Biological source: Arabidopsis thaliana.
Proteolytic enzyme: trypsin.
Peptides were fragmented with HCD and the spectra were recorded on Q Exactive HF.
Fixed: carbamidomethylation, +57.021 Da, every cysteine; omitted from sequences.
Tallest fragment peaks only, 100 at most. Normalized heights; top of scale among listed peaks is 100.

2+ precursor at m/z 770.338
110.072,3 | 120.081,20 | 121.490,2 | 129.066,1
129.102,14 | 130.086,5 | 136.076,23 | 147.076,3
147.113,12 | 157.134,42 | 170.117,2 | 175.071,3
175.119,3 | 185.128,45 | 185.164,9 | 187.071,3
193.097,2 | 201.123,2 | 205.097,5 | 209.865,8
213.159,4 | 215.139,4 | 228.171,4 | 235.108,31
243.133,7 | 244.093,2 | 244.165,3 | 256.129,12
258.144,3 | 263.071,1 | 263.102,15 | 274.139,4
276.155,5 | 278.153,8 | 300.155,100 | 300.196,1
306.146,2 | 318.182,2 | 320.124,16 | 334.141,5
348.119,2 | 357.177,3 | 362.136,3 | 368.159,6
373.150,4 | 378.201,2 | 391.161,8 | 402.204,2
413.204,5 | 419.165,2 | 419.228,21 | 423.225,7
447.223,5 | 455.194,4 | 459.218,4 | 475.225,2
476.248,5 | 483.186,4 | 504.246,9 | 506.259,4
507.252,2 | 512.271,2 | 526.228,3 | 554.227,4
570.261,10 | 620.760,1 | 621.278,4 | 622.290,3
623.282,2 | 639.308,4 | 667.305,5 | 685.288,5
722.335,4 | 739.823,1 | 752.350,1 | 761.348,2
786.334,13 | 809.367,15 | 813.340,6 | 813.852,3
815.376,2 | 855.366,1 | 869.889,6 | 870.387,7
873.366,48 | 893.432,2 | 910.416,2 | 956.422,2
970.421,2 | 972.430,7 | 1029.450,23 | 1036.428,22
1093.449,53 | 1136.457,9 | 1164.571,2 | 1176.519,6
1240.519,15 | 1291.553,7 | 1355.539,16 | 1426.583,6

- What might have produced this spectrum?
  LADFGYSTDM(ox)FEK
Match confidence: 99%
Runners-up: none in contention

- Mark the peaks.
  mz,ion
147.113,y1
276.155,y2
423.225,y3
570.261,y4
685.288,y5
786.334,y6
873.366,y7
1036.428,y8
1093.449,y9
1240.519,y10
620.760,y10^2
1355.539,y11
1426.583,y12
185.128,b2
300.155,b3
447.223,b4
504.246,b5
667.305,b6
970.421,b9
129.102,y1-18
130.086,y1-17
258.144,y2-18
506.259,y4-64
722.335,y6-64
809.367,y7-64
972.430,y8-64
1029.450,y9-64
1176.519,y10-64
1291.553,y11-64
157.134,a2
419.228,a4
476.248,a5
187.071,int AD
205.097,int FG
235.108,int DF-28
263.071,int DM(ox)
263.102,int DF
320.124,int DFG
334.141,int ADF
368.159,int FGY
391.161,int ADFG
455.194,int FGYS
483.186,int DFGY
120.081,imm(F)
136.076,imm(Y)

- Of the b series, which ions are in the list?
  b2, b3, b4, b5, b6 and b9.

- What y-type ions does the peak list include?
  y1, y2, y3, y4, y5, y6, y7, y8, y9, y10, y11 and y12.

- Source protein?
  Probable methyltransferase PMT8 (At1g04430, Q940J9), residues 423 to 435.